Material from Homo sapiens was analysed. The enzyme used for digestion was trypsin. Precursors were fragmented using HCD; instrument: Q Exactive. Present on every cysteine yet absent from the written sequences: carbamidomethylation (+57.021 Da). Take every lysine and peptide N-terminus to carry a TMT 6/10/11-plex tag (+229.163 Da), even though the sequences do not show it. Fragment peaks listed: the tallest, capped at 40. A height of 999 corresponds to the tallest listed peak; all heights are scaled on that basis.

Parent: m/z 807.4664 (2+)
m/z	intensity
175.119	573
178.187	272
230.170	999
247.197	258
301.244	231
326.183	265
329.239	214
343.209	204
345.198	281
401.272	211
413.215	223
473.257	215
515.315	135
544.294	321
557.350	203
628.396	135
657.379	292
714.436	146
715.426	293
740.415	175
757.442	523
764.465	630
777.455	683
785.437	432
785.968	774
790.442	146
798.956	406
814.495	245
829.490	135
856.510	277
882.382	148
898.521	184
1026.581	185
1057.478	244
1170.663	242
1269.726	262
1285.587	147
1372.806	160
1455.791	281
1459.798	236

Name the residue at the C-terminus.
Arginine, written R.

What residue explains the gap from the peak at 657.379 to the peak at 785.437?
Measured gap 128.058 versus residue mass 128.059: a match to glutamine (Q).

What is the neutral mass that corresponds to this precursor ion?
From (m/z − 1.00728) × 2 we get 1612.918 Da.

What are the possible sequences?
#1 DQALQLQVLNSR (prob. 99%)

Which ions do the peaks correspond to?
y_1 = 175.119, tag ion = 230.170, b_1 = 345.198, b_2 = 473.257, b_3 = 544.294, b_4 = 657.379, a_5 = 757.442, b_5 = 785.437, p-17^2+ = 798.956, y_7 = 829.490, b_6 = 898.521, b_7 = 1026.581, y_11 = 1269.726

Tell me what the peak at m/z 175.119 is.
m/z 175.119 is y_1: the last residue (R), charge 1+.

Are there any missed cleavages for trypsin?
Missed sites: 0.

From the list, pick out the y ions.
y1, y7 and y11.